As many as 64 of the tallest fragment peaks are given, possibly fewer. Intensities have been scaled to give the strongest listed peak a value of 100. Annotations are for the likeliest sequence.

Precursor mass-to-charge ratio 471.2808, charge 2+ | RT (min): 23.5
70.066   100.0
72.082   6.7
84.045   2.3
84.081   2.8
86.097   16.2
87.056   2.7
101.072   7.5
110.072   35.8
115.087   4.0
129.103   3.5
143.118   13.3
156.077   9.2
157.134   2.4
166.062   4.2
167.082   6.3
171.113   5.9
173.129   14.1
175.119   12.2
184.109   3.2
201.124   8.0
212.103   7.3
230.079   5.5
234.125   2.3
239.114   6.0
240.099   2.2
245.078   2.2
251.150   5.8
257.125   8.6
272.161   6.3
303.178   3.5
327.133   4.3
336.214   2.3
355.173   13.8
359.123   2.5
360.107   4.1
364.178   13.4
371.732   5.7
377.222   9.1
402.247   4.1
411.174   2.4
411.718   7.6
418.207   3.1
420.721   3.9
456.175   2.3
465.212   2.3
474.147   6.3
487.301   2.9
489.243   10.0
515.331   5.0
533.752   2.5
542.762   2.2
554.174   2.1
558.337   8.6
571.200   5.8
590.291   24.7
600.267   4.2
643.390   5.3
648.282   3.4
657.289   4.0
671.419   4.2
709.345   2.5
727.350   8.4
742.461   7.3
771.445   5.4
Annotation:
* 175.119 = y1
* 303.178 = y2
* 402.247 = y3
* 515.331 = y4
* 643.390 = y5
* 771.445 = y6
* 171.113 = b2
* 143.118 = a2
* 72.082 = imm(V)
* 84.045 = imm(Q-NH3)
* 86.097 = imm(L/I)
* 101.072 = imm(Q)
Matches:
- AVQQLVQR, 0.99
Error: +1.7 ppm; Share of listed intensity explained: 17%; Backbone bonds with an ion: 6 of 7; From protein: Xaa-Pro aminopeptidase 3 (XPNPEP3, A0AAA9SIA3); Location: 235-242; Precursor neutral mass: 940.547 Da; Stretches of unproven order: A1-V2

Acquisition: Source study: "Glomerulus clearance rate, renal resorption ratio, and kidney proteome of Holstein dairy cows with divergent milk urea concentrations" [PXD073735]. The sample was sourced from Bos taurus. Conditions of this sample: strain: German Holstein; material: kidney cortex and medulla; medium: total mixed ration, 15% crude protein. Protein digestion was performed with trypsin. Acquired on Q Exactive HF.